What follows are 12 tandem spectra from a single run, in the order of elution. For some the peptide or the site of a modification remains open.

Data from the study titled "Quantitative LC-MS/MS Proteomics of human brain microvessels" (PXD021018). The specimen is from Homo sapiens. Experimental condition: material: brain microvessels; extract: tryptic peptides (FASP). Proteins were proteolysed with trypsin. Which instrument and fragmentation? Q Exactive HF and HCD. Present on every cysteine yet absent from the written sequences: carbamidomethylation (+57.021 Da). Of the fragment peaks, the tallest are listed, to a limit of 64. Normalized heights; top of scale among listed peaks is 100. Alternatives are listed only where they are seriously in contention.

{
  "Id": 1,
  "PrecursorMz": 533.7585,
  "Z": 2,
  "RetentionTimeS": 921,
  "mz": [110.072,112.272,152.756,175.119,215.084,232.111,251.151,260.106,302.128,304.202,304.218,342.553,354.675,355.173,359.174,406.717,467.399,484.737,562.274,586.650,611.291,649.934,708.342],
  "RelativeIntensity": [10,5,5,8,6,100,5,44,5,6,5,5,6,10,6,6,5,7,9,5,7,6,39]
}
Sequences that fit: {"CVVPGQAHAQ": 0.70}
Ions assigned:
- immonium H, 110.072
- a2, 232.111
- b2, 260.106
- y7²⁺, 354.675
- y3, 355.173
- b3, 359.174
- internal PGQAHA, 562.274
- y6, 611.291
- y7, 708.342

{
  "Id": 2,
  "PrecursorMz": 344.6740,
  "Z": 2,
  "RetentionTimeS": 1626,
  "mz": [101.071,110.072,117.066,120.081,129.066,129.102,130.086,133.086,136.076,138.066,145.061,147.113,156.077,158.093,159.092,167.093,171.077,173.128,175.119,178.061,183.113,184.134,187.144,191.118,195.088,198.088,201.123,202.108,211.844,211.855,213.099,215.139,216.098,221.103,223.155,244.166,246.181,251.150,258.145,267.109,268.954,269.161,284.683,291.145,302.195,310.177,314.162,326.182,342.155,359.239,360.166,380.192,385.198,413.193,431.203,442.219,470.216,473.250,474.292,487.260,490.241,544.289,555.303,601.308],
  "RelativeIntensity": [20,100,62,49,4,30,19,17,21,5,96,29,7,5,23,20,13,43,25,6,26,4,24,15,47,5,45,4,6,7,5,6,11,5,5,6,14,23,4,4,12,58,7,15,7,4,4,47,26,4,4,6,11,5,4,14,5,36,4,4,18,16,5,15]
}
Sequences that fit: {"SGAFGHL": 0.98}
Ions assigned:
- internal GA-CO, 101.071
- immonium H, 110.072
- a2, 117.066
- immonium F, 120.081
- internal GA, 129.066
- b2, 145.061
- internal GH-CO, 167.093
- internal GH, 195.088
- b3-H2O, 198.088
- b3, 216.098
- y2-H2O, 251.150
- y2, 269.161
- y3, 326.182
- internal FGH, 342.155
- internal AFGH, 413.193
- y4, 473.250
- y5, 544.289
- y6, 601.308

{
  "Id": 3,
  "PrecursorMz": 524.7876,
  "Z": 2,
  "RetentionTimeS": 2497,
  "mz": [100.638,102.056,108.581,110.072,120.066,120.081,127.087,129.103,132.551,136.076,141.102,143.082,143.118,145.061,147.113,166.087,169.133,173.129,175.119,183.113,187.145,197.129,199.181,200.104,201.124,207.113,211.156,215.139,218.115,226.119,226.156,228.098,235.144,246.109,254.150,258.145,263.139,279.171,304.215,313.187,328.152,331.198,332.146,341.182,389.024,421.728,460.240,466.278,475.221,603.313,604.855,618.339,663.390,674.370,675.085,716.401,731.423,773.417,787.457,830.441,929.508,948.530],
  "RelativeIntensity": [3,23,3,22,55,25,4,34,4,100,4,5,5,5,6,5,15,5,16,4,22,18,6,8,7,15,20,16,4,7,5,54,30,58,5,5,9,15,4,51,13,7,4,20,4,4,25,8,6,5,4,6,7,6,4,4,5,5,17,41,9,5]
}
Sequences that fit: {"KPTEFIGGVT": 0.99}
Ions assigned:
- y1-H2O, 102.056
- y1, 120.066
- immonium F, 120.081
- y2-H2O, 201.124
- b2, 226.156
- y3-H2O, 258.145
- internal PTE, 328.152
- internal PTEF, 475.221
- b5, 603.313
- b6, 716.401
- b7, 773.417
- b8, 830.441
- b9, 929.508

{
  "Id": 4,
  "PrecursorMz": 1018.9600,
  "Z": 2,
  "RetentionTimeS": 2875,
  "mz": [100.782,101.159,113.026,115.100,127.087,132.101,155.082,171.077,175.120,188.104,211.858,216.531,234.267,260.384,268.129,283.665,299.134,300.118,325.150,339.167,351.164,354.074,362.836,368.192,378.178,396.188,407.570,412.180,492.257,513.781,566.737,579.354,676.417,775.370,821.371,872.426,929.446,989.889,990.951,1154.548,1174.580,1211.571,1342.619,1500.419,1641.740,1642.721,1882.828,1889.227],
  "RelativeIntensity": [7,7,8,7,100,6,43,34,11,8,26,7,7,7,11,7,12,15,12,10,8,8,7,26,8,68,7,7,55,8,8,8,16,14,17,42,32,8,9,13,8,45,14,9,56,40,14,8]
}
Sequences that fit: {"GPP(+15.99)GAP(+15.99)GEMGPQGPPGEP(+15.99)GFR": 0.70}
Ions assigned:
- a2, 127.087
- b2, 155.082
- internal P(+15.99)G, 171.077
- y1, 175.120
- b3, 268.129
- internal GAP(+15.99)G, 299.134
- internal P(+15.99)GE, 300.118
- b4, 325.150
- internal PP(+15.99)GA, 339.167
- a5, 368.192
- b5-H2O, 378.178
- b5, 396.188
- internal P(+15.99)GAP(+15.99)G, 412.180
- y4, 492.257
- y7, 775.370
- y16²⁺, 821.371
- y8, 872.426
- y9, 929.446
- y11, 1154.548
- y12, 1211.571
- y13, 1342.619
- y16, 1641.740
- y19, 1882.828

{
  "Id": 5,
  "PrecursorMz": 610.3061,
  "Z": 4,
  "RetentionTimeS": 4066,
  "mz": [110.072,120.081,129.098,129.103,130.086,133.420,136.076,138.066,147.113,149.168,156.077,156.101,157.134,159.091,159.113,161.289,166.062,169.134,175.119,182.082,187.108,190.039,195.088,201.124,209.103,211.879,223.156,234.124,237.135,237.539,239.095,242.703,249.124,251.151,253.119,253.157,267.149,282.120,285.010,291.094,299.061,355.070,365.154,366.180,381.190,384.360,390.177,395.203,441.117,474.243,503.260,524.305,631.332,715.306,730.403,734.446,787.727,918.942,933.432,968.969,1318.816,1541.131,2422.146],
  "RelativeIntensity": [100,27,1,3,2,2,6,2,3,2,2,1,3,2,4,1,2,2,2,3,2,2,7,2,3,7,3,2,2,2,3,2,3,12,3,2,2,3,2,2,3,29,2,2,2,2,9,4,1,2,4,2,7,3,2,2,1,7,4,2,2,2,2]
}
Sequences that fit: {"VSGHLHVGHTPVHFTDVDLHAY": 0.90}
Ions assigned:
- immonium H, 110.072
- immonium F, 120.081
- immonium Y, 136.076
- a2, 159.113
- y1, 182.082
- b2, 187.108
- internal GH, 195.088
- internal HA, 209.103
- internal HL-CO, 223.156
- internal HV, 237.135
- internal FT, 249.124
- internal HL, 251.151
- y2, 253.119
- internal SGH, 282.120
- internal DLH, 366.180
- b4, 381.190
- y3, 390.177
- internal SGHL, 395.203
- y4, 503.260
- b6, 631.332
- b7, 730.403
- y8, 933.432

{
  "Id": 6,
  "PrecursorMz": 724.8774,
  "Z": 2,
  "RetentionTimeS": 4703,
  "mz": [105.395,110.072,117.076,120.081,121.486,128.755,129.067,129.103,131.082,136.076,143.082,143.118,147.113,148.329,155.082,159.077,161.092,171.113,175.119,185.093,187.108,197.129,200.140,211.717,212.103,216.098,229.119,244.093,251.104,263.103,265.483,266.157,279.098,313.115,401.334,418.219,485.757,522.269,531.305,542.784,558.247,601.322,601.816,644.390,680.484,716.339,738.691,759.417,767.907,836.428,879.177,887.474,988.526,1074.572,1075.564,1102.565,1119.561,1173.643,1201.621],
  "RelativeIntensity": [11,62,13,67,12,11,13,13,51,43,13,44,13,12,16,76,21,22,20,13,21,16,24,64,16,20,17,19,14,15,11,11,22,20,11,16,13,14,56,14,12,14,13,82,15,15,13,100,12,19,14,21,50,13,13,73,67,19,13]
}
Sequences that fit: {"RNFILDQTNVSAA": 0.99}
Ions assigned:
- immonium F, 120.081
- y2-H2O, 143.082
- y2, 161.092
- b3, 418.219
- b8-H2O²⁺, 485.757
- b4, 531.305
- b9-H2O²⁺, 542.784
- b10²⁺, 601.322
- b5, 644.390
- b6, 759.417
- b7, 887.474
- b8, 988.526
- a9, 1074.572
- b9, 1102.565

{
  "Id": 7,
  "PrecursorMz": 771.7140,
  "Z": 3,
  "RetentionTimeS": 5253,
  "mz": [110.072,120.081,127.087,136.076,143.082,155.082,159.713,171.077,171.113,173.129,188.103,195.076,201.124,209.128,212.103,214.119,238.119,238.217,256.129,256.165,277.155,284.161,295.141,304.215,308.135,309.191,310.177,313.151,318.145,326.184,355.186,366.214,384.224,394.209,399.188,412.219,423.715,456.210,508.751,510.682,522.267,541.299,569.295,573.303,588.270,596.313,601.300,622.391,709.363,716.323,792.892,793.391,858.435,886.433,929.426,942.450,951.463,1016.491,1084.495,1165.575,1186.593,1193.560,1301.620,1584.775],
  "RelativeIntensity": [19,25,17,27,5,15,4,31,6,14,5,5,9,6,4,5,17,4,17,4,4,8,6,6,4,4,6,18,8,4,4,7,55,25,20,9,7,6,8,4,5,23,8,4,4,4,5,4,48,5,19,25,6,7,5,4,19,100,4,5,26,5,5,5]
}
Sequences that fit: {"GPTGVP(+15.99)GFP(+15.99)GLDGIP(+15.99)GHP(+15.99)GPP(+15.99)GPR": 0.35}
Ions assigned:
- immonium H, 110.072
- immonium F, 120.081
- a2, 127.087
- internal P(+15.99)G-CO, 143.082
- b2, 155.082
- internal P(+15.99)G, 171.077
- internal GL, 171.113
- b3-H2O, 238.119
- b3, 256.129
- internal P(+15.99)GL, 284.161
- b4-H2O, 295.141
- internal P(+15.99)GH, 308.135
- b4, 313.151
- internal P(+15.99)GF, 318.145
- y7²⁺, 355.186
- a5, 384.224
- b5-H2O, 394.209
- internal P(+15.99)GLD, 399.188
- b5, 412.219
- y8²⁺, 423.715
- internal P(+15.99)GLDG, 456.210
- y10²⁺, 508.751
- y5-NH3, 522.267
- internal P(+15.99)GLDGI, 569.295
- y6, 596.313
- internal P(+15.99)GFP(+15.99)GL, 601.300
- y7, 709.363
- y16²⁺, 792.892
- y16²⁺ M+1, 793.391
- y19-H2O²⁺, 942.450
- y19²⁺, 951.463
- y10, 1016.491
- y12, 1186.593
- y13, 1301.620
- y16, 1584.775

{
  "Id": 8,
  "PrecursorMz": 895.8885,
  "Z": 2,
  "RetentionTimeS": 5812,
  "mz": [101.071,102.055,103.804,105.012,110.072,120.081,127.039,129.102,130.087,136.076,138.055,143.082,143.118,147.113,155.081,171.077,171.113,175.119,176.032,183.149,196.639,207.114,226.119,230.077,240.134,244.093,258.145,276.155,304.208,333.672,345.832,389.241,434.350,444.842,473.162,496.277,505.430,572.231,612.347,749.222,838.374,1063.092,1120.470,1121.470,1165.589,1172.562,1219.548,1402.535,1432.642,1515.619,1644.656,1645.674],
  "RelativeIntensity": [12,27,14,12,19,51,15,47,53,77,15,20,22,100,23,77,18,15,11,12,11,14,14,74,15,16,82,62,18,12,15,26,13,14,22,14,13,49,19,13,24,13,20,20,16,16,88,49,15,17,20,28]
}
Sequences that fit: {"DNENVVNEYSSELEK plus a sodium ion in place of a proton (+21.982 Da), site not determined": 0.90}
Ions assigned:
- immonium E, 102.055
- y1-H2O, 129.102
- y1-NH3, 130.087
- immonium Y, 136.076
- y1, 147.113
- b2, 230.077
- internal NE, 244.093
- y2-H2O, 258.145
- y2, 276.155
- y3, 389.241
- b4, 473.162
- b5, 572.231
- y14²⁺, 838.374
- y9, 1120.470
- y9 M+1, 1121.470
- y10, 1219.548
- b12, 1402.535
- y12, 1432.642
- b13, 1515.619
- b14, 1644.656

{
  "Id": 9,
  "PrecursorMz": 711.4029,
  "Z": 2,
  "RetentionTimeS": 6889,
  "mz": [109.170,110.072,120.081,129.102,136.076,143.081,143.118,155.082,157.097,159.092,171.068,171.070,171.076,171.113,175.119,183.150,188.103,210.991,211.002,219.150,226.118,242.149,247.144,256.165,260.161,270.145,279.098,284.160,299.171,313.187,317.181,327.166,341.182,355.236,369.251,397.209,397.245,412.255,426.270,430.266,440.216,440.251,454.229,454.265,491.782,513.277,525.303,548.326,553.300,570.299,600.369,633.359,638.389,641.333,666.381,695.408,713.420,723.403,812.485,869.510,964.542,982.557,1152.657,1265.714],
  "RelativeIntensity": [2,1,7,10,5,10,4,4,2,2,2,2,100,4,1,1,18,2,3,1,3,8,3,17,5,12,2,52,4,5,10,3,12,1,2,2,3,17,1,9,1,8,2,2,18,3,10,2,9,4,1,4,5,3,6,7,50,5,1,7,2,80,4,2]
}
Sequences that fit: {"GVP(+15.99)GLP(+15.99)GVP(+15.99)GLLGP(+15.99)K": 0.75}
Ions assigned:
- a2, 129.102
- internal P(+15.99)G-CO, 143.081
- internal GL-CO, 143.118
- b2, 157.097
- internal P(+15.99)G, 171.076
- internal GL, 171.113
- a3, 242.149
- y2, 260.161
- b3, 270.145
- internal P(+15.99)GL, 284.160
- y3-H2O, 299.171
- y3, 317.181
- b4, 327.166
- internal GLP(+15.99)G, 341.182
- internal P(+15.99)GLP(+15.99), 397.209
- internal P(+15.99)GLL, 397.245
- y4-H2O, 412.255
- y4, 430.266
- internal P(+15.99)GVP(+15.99)G, 440.216
- b5, 440.251
- internal P(+15.99)GLP(+15.99)G, 454.229
- internal P(+15.99)GLLG, 454.265
- y10²⁺, 491.782
- a6, 525.303
- y11²⁺, 548.326
- b6, 553.300
- y6, 600.369
- y13²⁺, 633.359
- y7, 713.420
- y8, 812.485
- y9, 869.510
- y10, 982.557
- y12, 1152.657
- y13, 1265.714

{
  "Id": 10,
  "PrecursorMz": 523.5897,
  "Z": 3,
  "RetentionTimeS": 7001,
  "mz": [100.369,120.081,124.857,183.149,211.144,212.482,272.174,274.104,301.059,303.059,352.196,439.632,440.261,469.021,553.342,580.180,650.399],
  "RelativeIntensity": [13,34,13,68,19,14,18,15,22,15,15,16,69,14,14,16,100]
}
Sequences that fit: {"DCGADFPGVPLAPPR": 0.90}
Ions assigned:
- immonium F, 120.081
- internal PL-CO, 183.149
- internal PL, 211.144
- y2, 272.174
- y3-NH3, 352.196
- y4, 440.261
- y5, 553.342
- y6, 650.399

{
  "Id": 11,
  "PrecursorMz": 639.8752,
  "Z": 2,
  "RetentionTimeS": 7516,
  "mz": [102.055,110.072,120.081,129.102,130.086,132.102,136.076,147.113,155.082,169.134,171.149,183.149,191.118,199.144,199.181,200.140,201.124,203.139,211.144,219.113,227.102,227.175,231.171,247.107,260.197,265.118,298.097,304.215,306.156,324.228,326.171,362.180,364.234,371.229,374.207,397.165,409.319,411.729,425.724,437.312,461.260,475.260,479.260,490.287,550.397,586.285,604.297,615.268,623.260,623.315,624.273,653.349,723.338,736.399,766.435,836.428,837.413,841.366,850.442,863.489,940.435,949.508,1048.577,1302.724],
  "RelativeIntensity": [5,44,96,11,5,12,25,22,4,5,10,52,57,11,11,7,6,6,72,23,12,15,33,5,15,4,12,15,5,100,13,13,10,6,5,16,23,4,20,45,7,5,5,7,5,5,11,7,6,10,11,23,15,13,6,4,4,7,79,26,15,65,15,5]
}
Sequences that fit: {"LLHDSGLNVVVL": 0.99}
Ions assigned:
- immonium H, 110.072
- y1, 132.102
- a2, 199.181
- b2, 227.175
- y2, 231.171
- b3, 364.234
- b8²⁺, 425.724
- b9²⁺, 475.260
- b4, 479.260
- b6, 623.315
- b7, 736.399
- b8, 850.442
- b9, 949.508
- b10, 1048.577

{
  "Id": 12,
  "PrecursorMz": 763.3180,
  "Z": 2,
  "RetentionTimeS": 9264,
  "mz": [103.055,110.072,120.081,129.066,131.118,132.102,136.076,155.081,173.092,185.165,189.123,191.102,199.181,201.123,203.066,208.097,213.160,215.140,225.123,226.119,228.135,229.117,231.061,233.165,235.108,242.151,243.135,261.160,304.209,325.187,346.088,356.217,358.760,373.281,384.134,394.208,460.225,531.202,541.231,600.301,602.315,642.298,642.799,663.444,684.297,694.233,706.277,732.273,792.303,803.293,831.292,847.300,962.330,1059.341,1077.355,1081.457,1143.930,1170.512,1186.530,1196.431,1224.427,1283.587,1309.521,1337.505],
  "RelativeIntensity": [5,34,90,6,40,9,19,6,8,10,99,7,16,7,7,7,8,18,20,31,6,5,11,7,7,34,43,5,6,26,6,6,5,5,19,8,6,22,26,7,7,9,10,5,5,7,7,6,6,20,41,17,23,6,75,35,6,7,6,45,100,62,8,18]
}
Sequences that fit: {"DDDSNFHMDFIVA": 0.99}
Ions assigned:
- immonium H, 110.072
- immonium F, 120.081
- internal IV-CO, 185.165
- y2, 189.123
- a2, 203.066
- internal IV, 213.160
- b2, 231.061
- internal FI-CO, 233.165
- internal FI, 261.160
- b3, 346.088
- internal HMD, 384.134
- internal FHMD, 531.202
- b6, 694.233
- a7, 803.293
- b7, 831.292
- b8, 962.330
- b9-H2O, 1059.341
- b9, 1077.355
- a10, 1196.431
- b10, 1224.427
- a11, 1309.521
- b11, 1337.505